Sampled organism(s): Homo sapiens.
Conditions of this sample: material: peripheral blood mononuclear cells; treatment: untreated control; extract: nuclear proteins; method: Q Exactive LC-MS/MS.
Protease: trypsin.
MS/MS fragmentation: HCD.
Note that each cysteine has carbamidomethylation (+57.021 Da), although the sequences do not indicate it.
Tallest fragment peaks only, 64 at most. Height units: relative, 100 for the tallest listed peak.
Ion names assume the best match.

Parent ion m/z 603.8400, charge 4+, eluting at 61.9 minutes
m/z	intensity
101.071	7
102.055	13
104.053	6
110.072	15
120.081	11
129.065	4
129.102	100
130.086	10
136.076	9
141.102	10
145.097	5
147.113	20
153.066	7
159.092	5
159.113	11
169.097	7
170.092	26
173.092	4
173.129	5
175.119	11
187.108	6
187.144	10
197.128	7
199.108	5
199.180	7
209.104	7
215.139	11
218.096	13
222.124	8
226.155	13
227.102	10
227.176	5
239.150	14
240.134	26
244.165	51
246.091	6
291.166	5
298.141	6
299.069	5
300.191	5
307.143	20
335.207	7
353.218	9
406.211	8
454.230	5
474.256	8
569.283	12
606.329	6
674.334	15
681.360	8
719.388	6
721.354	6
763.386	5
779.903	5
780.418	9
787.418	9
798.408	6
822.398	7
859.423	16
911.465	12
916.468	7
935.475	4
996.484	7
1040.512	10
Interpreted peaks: 101.071 -> a1, 102.055 -> imm(E), 120.081 -> b2-18^2, 129.102 -> y1-18, 130.086 -> y1-17, 147.113 -> y1, 187.108 -> y3^2, 226.155 -> y2-18, 239.150 -> b2-18, 240.134 -> b2-17, 244.165 -> y2, 353.218 -> b3-17, 474.256 -> y4, 674.334 -> y6, 779.903 -> y13^2, 787.418 -> y7, 916.468 -> y8
Call: QKLLEKIEEKQKELAETEPK isolated at M+1
Probability: 0.90
Molecular formula: C106H183N27O36; Monoisotopic mass: 2410.3319 Da; Matched intensity: 45%; Backbone bonds with an ion: 8 of 19; Species: Homo sapiens; Order not fixed by the main ion series: Q1-I7, E8-K12, A15-E16